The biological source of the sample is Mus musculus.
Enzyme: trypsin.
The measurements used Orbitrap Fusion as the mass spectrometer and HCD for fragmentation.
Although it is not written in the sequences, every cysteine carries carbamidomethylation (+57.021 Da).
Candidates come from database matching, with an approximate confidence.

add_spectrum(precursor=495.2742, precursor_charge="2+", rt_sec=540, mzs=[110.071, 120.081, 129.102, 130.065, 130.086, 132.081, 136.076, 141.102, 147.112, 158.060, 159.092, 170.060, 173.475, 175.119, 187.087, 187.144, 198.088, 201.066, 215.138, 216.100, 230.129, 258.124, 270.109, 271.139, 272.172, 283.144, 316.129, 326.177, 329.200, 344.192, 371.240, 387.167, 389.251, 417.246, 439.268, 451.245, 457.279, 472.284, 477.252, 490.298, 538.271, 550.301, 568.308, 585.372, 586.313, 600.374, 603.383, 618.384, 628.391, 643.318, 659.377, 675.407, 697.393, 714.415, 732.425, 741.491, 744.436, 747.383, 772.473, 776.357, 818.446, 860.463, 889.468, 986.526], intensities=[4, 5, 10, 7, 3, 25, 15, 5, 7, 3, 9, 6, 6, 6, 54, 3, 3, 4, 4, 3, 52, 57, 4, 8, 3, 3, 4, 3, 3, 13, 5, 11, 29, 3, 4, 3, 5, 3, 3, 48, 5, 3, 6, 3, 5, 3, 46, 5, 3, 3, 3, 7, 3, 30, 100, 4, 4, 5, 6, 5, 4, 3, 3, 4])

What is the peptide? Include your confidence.
AWEITK[+114.0429]K, 0.99

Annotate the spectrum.
732.43 y5 | 258.12 b2 | 230.13 a2 | 490.30 y3 | 603.38 y4 | 714.42 y5-18 | 389.25 y2 | 344.19 internal TK[+114.0429] | 387.17 b3 | 129.10 y1-18 | 159.09 immonium W | 147.11 y1 | 371.24 y2-18 | 457.28 internal ITK[+114.0429] | 215.14 internal IT | 316.13 internal WE | 439.27 internal ITK[+114.0429]-18 | 451.25 y6-17^2 | 472.28 y3-18 | 585.37 y4-18 | 130.09 y1-17 | 187.14 internal IT-28